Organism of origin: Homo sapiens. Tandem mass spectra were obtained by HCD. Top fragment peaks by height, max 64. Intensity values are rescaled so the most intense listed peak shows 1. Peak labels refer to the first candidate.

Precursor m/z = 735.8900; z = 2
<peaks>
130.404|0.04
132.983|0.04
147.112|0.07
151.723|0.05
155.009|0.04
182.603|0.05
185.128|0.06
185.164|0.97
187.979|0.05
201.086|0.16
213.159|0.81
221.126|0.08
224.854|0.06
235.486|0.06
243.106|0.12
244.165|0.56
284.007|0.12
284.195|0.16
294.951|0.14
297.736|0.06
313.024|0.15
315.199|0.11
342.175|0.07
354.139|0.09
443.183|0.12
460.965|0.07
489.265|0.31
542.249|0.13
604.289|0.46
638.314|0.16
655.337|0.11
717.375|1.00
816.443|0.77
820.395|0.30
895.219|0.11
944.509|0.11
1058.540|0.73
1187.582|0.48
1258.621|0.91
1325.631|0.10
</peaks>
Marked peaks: y1 +K = 147.11 | y2 +P = 244.17 | y3 +A = 315.20 | y5 +SS = 489.27 | y6 +D = 604.29 | y7 +L = 717.38 | y8 +V = 816.44 | y9 +Q = 944.51 | y10 +N = 1058.54 | y11 +E = 1187.58 | y12 +A = 1258.62 | b2 +VL = 213.16 | b3 +A = 284.20 | b6 +ENQ = 655.34 | b6-NH3 = 638.31 | a2 = 185.16 | internal LA = 185.13 | internal AE = 201.09 | internal NQ = 243.11 | internal NQV = 342.18 | internal AENQ = 443.18
Sequences that fit:
- VLAENQVLDSSAPK: high
Formula: C63H107N17O23 | Calculated monoisotopic mass: 1469.7726 Da | Precursor mass error: -4.8 ppm | Share of listed intensity explained: 83% | Bond coverage: 11 of 13 | From protein: FMR1-interacting protein NUFIP1 (NUFIP1, Q9UHK0) | Location: 389-402 | Precursor neutral mass: 1469.765 Da